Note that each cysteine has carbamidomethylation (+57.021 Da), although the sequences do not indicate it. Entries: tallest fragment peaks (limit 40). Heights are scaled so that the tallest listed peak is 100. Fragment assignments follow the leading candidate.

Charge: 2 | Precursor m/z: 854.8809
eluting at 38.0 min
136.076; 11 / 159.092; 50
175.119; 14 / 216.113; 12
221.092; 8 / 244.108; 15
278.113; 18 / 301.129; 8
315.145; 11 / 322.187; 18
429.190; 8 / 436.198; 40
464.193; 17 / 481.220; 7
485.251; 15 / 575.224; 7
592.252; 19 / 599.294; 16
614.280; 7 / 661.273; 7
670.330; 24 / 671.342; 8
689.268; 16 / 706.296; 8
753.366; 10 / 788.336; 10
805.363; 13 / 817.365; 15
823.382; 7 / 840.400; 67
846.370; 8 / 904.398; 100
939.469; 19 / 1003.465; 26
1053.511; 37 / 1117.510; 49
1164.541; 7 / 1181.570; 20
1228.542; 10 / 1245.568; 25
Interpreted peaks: 175.119 y1, 322.187 y2, 485.251 y3, 599.294 y4, 670.330 y5, 817.365 y6, 904.398 y7, 1003.465 y8, 1117.510 y9, 1245.568 y10, 221.092 b2, 278.113 b3, 464.193 b4, 592.252 b5, 706.296 b6, 805.363 b7, 753.366 y6-CH4SO, 840.400 y7-CH4SO, 939.469 y8-CH4SO, 1053.511 y9-CH4SO, 1181.570 y10-CH4SO, 1228.542 y10-NH3, 614.280 y10-H2O 2+, 575.224 b5-NH3, 689.268 b6-NH3, 788.336 b7-NH3, 436.198 a4, 846.370 p-NH3 2+, 216.113 int(GW-CO), 244.108 int(GW), 301.129 int(GGW), 315.145 int(WQ), 429.190 int(WQN), 136.076 imm Y, 159.092 imm W, 671.342 y5 isotope
Best hit: YGGWQNVSM[+15.9949]ANYFR
Match probability: 99%
Molecular formula: C77H105N21O22S
Theoretical neutral mass: 1707.7464 Da
Explained intensity: 96%
Bonds covered: 12 of 13
Stretches of unproven order: Y1-G2

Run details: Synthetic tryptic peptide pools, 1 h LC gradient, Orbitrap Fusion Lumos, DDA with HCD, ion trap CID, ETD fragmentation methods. The sample: run type: standard; material: synthetic tryptic peptide pool. Fragmentation technique: HCD. Sample: chemically synthesised peptides.